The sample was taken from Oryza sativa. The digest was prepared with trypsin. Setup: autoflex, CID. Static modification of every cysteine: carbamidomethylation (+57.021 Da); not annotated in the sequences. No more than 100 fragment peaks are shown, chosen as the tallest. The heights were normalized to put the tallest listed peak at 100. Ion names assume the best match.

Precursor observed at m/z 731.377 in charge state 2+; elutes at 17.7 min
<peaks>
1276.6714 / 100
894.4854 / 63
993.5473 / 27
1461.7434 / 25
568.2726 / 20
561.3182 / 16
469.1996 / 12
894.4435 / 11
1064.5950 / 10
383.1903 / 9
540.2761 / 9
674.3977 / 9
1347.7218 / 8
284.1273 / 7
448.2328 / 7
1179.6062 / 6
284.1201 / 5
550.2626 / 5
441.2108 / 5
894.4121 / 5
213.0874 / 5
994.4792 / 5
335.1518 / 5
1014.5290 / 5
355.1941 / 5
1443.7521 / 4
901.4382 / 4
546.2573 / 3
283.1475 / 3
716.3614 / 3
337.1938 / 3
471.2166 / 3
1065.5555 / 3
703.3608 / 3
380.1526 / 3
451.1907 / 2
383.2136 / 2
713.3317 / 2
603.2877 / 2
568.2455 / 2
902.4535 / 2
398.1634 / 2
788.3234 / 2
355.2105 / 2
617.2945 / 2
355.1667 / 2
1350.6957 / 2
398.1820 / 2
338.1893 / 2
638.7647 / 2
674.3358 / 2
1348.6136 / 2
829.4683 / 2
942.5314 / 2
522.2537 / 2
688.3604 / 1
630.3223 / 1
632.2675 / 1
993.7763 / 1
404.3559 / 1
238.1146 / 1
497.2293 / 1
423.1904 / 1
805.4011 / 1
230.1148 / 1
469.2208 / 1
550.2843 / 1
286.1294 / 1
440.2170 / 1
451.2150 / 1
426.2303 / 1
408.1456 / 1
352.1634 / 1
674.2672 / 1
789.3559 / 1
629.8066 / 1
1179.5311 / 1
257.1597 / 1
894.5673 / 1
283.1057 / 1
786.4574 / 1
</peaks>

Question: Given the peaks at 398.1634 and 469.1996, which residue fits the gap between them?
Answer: The peaks are 71.0362 apart, matching alanine (A) with residue mass 71.0371.

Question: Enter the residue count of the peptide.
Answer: The peptide is 14 residues long.

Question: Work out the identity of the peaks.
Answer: 213.0874 internal PD; 335.1518 y2; 380.1526 b5-H2O; 383.1903 internal PDAV; 398.1634 b5; 441.2108 a6; 448.2328 y3; 451.1907 b6-H2O; 469.1996 b6; 540.2761 a7; 546.2573 internal PDAVY; 550.2626 b7-H2O; 561.3182 y4; 568.2726 b7; 630.3223 y11-NH3^2; 674.3977 y5; 713.3317 b8-H2O; 894.4854 y7; 901.4382 b10; 993.5473 y8; 1014.5290 b11; 1064.5950 y9; 1179.6062 y10; 1276.6714 y11; 1347.7218 y12; 1461.7434 parent

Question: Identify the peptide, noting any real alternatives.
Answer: GGAPDAVYGLLLCR, 0.98